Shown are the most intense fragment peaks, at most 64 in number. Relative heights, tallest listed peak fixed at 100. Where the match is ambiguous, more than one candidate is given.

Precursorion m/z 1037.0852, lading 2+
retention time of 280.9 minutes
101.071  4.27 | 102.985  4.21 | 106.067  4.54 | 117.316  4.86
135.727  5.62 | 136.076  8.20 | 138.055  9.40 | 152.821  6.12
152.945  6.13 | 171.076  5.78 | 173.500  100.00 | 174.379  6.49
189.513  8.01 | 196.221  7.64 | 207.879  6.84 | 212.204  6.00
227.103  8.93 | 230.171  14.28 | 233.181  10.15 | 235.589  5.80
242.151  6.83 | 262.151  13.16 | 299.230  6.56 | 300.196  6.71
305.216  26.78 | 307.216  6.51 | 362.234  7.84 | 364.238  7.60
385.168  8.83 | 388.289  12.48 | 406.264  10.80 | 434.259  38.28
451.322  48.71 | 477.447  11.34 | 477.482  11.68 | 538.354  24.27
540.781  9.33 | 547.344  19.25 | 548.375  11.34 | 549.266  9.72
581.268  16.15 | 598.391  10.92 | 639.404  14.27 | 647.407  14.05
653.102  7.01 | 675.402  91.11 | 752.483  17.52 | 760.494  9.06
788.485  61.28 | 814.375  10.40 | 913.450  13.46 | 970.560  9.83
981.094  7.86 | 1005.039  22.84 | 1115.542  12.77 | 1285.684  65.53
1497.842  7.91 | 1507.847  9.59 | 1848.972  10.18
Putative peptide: (+304.21)-ELQLPSMSMLTSK(+304.21)
Match confidence: 99%
Mods: a TMTpro tag on the N-terminus and a TMTpro tag on K13 | Chemical formula: C78[13C]14H159N17[15N]4O27S2 | Precursor error: +2.5 ppm | Bond coverage: 9 of 12 | Protein: E3 ubiquitin-protein ligase HUWE1 (Huwe1, Q7TMY8) | Protein positions: 3705-3717 | Measured neutral mass: 2072.156 Da | Order not fixed by the main ion series: P5-M7, S8-M9
Matched peaks:
  101.071 imm(Q)
  242.151 int. LQ
  305.216 intact tag
  406.264 a1
  434.259 b1
  451.322 y1
  538.354 y2
  547.344 b2
  639.404 y3
  647.407 a3
  675.402 b3
  752.483 y4
  760.494 a4
  788.485 b4
  970.560 y6
  1285.684 y9

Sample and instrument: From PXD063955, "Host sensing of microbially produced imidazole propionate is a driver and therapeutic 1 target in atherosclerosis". The sample was sourced from Mus musculus. The peptides result from digestion with trypsin. The instrument was Orbitrap Fusion, and the fragmentation method was HCD.